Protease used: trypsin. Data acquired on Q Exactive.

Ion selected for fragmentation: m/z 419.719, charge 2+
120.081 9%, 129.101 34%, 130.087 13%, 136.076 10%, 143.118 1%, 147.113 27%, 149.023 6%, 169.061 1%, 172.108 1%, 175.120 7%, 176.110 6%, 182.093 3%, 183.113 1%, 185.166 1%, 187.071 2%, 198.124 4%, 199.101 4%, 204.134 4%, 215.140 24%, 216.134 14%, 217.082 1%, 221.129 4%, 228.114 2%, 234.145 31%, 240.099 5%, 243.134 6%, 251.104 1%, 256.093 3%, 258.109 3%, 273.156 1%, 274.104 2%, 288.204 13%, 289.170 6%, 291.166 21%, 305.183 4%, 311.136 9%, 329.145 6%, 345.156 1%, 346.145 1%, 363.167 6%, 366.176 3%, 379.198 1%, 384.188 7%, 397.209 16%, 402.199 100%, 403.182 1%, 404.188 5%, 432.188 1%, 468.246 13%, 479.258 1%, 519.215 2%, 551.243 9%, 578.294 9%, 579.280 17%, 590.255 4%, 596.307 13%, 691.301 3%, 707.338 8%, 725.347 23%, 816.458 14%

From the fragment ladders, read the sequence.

The precursor appears at m/z 419.719 with charge 2+; its neutral mass is 837.423 Da.

y series, reading in from the C-terminus, initial value water plus a proton (19.018):
y1 147.113: +128.095 = K
y2 234.145: +87.032 = S
y3 397.209: +163.064 = Y
y4 468.246: +71.037 = A
y5 596.307: +128.061 = Q
y6 725.347: +129.040 = E
Intact peptide (MH+) less the final y ion: 113.08 = L/I

The spectrum matches IEQAYSK, whose calculated mass is 837.423 Da. The ladders do not distinguish L from I.

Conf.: high, 99%
Peak annotations:
y1-H2O: 129.101
y1-NH3: 130.087
imm Y: 136.076
y1: 147.113
a2: 215.140
y2-H2O: 216.134
y2: 234.145
internal-EQ-H2O: 240.099
b2: 243.134
internal-YS: 251.104
internal-EQ: 258.109
internal-EQA-H2O: 311.136
internal-EQA: 329.145
internal-QAY: 363.167
y3-H2O: 379.198
y3: 397.209
y4: 468.246
y5-H2O: 578.294
y5-NH3: 579.280
y5: 596.307
y6-H2O: 707.338
y6: 725.347